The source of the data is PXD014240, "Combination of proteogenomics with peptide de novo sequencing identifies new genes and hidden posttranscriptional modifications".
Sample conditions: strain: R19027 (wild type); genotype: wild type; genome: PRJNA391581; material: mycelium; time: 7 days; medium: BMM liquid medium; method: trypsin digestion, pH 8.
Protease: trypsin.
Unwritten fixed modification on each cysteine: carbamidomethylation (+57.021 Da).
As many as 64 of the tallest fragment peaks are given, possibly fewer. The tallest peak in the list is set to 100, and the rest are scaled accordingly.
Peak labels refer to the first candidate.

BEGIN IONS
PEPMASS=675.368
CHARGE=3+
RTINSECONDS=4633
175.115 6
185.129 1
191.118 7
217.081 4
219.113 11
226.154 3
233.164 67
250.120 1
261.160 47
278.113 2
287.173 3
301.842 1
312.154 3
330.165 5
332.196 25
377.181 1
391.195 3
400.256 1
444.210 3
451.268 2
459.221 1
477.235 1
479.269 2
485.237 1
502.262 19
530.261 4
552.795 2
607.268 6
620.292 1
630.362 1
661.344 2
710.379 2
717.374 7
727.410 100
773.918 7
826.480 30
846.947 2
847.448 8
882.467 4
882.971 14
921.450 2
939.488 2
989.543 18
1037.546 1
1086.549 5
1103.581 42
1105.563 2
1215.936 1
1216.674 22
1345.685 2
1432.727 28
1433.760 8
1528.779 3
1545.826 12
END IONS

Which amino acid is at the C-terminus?
It is arginine (R).

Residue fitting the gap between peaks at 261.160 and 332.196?
Observed difference: 71.036. Matching residue: alanine (A). Residue mass: 71.037.

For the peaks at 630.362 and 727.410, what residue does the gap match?
Delta = 97.048; match: proline (P) (residue mass 97.053).

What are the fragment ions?
| m/z | ion |
|---|---|
| 502.262 | y4 |
| 630.362 | y5 |
| 727.410 | y6 |
| 826.480 | y7 |
| 989.543 | y8 |
| 1103.581 | y9 |
| 1216.674 | y10 |
| 1432.727 | y12 |
| 1545.826 | y13 |
| 846.947 | y14^2 |
| 882.467 | y15^2 |
| 261.160 | b2 |
| 332.196 | b3 |
| 479.269 | b4 |
| 485.237 | y4-NH3 |
| 710.379 | y6-NH3 |
| 1086.549 | y9-NH3 |
| 1528.779 | y13-NH3 |
| 233.164 | a2 |
| 451.268 | a4 |
| 185.129 | int(LA) |
| 191.118 | int(AF-CO) |
| 217.081 | int(SE) |
| 219.113 | int(AF) |
| 226.154 | int(PK) |
| 250.120 | int(NY-CO) |
| 278.113 | int(NY) |
| 312.154 | int(LSE-H2O) |
| 330.165 | int(LSE) |
| 377.181 | int(NYV) |
| 391.195 | int(INY) |
| 444.210 | int(SEIN) |
| 477.235 | int(FLSE) |

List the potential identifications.
FLAFLSEINYVPKPTER
Certainty: 99%

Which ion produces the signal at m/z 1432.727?
m/z: 1432.727 | Ion: y12 | Description: the last 12 residues (SEINYVPKPTER), charge 1+

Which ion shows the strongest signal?
The signal at m/z 727.410 is annotated y6: the last 6 residues (PKPTER), charge 1+.

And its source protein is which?
Alpha-aminoadipate reductase (SMACR_01210, A0A8S8ZNX2), residues 1103 to 1119.